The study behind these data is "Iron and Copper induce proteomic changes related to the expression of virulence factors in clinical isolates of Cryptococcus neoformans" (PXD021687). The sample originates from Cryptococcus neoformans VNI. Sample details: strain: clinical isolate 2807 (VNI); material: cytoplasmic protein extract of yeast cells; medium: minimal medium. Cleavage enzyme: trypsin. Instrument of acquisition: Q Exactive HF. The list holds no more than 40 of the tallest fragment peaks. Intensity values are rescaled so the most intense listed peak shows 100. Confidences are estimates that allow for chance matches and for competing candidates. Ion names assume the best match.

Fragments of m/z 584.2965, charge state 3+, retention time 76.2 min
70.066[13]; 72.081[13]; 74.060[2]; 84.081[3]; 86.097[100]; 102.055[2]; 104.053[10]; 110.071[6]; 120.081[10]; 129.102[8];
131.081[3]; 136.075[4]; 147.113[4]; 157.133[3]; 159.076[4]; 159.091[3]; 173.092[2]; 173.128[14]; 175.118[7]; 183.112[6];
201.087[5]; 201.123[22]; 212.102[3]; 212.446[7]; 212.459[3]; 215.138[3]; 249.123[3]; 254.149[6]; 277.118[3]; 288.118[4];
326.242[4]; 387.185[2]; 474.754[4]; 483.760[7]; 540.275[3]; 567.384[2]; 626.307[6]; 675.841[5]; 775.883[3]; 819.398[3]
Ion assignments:
V immonium: 72.081
K-NH3 immonium: 84.081
L/I immonium: 86.097
E immonium: 102.055
internal-SA-CO: 131.081
Y immonium: 136.075
internal-SA: 159.076
W immonium: 159.091
internal-AE-CO: 173.092
a2: 173.128
y1: 175.118
b2-H2O: 183.112
internal-AE: 201.087
b2: 201.123
b3-H2O: 254.149
internal-SAE: 288.118
internal-SAEV: 387.185
y10++: 626.307
y11++: 675.841
y13++: 775.883
y14++: 819.398
Hits: {"ISAEVGWNYKDVVDR": "90%"}
Elemental formula: C78H119N21O25
Intensity explained: 69%
Cleavages seen: 5 of 14
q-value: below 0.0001
Protein match: Large subunit ribosomal protein L13 (CNAG_06231, J9W0I6)
Location: 144-158
Protein's organism: Cryptococcus neoformans
Precursor neutral mass: 1749.868 Da
Order not fixed by the main ion series: A3-E4, G6-D14